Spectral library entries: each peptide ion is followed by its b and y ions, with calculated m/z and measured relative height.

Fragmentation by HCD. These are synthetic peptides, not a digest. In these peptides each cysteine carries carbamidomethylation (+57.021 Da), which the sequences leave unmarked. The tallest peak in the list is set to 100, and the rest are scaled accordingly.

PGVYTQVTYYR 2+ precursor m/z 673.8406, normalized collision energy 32
155.081/90 "b2"
175.119/10 "y1"
254.150/67 "b3"
338.182/6 "y2"
417.213/10 "b4"
501.246/9 "y3"
518.261/3 "b5"
602.293/32 "y4"
646.320/3 "b6"
701.362/32 "y5"
745.388/2 "b7"
829.420/42 "y6"
930.468/90 "y7"
1093.531/100 "y8"
1192.600/22 "y9"
1249.621/55 "y10"

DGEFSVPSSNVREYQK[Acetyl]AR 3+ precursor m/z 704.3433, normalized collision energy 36
173.056/9 "b2"
175.119/7 "y1"
302.098/14 "b3"
544.320/1 "y4"
546.301/1 "y8^2"
646.839/2 "y10^2"
690.355/4 "y11^2"
707.383/3 "y5"
738.881/100 "y12^2"
788.416/15 "y13^2"
831.932/36 "y14^2"
836.426/4 "y6"
905.466/23 "y15^2"

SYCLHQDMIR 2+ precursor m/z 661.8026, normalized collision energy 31
175.119/19 "y1"
251.103/4 "b2"
400.198/18 "y6^2"
411.133/13 "b3"
419.243/12 "y3"
534.270/11 "y4"
536.755/16 "y8^2"
618.287/8 "y9^2"
662.329/100 "y5"
799.388/44 "y6"
904.362/3 "b7"
912.472/18 "y7"
1072.503/15 "y8"

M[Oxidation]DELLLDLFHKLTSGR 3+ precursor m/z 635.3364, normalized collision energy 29
175.119/5 "y1"
263.070/31 "b2"
392.112/36 "b3"
399.733/14 "y7^2"
420.220/10 "y4"
473.267/10 "y8^2"
505.196/14 "b4"
529.809/21 "y9^2"
533.304/17 "y5"
587.322/29 "y10^2"
618.280/5 "b5"
643.864/90 "y11^2"
661.399/14 "y6"
700.406/100 "y12^2"
756.948/60 "y13^2"
798.458/12 "y7"
821.470/31 "y14^2"
878.983/17 "y15^2"
945.526/7 "y8"
1058.611/2 "y9"
1173.637/5 "y10"